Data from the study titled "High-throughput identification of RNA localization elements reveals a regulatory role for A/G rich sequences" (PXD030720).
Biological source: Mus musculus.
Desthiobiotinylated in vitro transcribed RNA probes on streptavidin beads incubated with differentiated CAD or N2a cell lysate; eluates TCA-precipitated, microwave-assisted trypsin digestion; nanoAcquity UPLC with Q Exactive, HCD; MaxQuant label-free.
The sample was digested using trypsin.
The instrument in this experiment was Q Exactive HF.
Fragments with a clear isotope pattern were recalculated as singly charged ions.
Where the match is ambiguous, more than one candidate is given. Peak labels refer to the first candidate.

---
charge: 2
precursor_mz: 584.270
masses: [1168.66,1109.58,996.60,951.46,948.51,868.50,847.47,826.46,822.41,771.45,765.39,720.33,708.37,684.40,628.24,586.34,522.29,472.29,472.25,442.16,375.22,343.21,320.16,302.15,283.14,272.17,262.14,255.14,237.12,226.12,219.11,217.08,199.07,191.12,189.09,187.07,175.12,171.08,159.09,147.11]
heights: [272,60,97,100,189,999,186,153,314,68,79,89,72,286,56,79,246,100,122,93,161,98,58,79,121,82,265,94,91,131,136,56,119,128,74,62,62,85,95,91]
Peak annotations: 147.11 is y_1 | 159.09 is immonium W | 189.09 is a_2 | 199.07 is b_2-H2O | 217.08 is b_2 | 262.14 is y_2 | 375.22 is y_3 | 442.16 is b_5-H2O | 522.29 is y_4 | 628.24 is b_6-H2O | 708.37 is y_5 | 765.39 is y_6 | 822.41 is y_7 | 951.46 is y_8
Assignment: ESEGGWFIDK, secure
PTMs: none
Chemical formula: C53H74N12O18
Calculated mass: 1166.5244 Da
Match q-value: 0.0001
Observed mass: 1166.525 Da
Stretches of unproven order: E1-S2